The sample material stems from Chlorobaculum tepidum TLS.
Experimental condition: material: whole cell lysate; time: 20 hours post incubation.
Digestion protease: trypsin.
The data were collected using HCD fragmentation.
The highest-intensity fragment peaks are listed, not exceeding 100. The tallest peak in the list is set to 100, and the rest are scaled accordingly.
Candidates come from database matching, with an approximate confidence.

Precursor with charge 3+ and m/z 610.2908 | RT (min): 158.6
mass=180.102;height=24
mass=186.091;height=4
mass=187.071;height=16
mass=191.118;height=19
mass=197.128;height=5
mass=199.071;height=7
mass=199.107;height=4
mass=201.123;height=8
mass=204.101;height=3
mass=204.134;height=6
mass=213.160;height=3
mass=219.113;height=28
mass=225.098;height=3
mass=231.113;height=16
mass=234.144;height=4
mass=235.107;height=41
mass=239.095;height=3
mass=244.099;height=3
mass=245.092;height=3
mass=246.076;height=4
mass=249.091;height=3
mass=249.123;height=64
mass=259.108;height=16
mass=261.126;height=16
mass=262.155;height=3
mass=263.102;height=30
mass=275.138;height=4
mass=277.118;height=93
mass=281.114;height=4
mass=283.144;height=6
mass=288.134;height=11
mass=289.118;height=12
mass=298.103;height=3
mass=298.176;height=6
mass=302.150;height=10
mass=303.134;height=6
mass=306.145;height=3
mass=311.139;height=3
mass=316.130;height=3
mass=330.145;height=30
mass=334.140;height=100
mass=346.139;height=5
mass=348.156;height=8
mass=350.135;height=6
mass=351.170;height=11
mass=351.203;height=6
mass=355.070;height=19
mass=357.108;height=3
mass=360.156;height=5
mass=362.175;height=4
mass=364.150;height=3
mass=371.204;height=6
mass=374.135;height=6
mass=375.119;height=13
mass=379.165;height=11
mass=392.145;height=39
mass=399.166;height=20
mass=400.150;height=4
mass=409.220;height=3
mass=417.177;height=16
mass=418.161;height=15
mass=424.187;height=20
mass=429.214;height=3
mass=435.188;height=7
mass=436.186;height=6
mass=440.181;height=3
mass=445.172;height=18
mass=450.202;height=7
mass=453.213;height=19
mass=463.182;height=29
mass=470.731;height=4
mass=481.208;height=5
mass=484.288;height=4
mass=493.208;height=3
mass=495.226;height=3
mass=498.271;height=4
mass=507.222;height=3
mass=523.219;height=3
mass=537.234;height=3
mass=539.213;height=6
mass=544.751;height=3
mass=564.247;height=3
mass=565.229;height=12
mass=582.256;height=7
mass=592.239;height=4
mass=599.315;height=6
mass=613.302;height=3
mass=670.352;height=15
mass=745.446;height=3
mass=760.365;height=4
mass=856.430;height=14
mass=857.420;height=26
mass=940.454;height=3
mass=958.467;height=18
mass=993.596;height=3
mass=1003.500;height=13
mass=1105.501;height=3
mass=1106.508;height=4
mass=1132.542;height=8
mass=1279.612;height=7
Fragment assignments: 234.14 = y2 +SK | 371.20 = y3 +H | 484.29 = y4 +L | 599.32 = y5 +D | 670.35 = y6 +A | 856.43 = y7 +W | 1003.50 = y8 +F | 1132.54 = y9 +E | 1279.61 = y10 +F | 201.12 = b2 +TV
ID: TVGEYFEFWADLHSK
Match confidence: 90%
Next best: n/a
Elemental formula: C87H117N19O25; Mass error: +2.1 ppm; Backbone bonds with an ion: 10 of 14; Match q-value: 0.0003; Neutral mass: 1827.851 Da
Probable second peptide in the scan: IM(+15.99)TPFDFFGK/2 at m/z 609.80, with 204.13 = y2 | 261.13 = b2 | 351.20 = y3 | 362.18 = b3 | 498.27 = y4 | 613.30 = y5 | 760.37 = y6 | 857.42 = y7 | 958.47 = y8 | 1105.50 = y9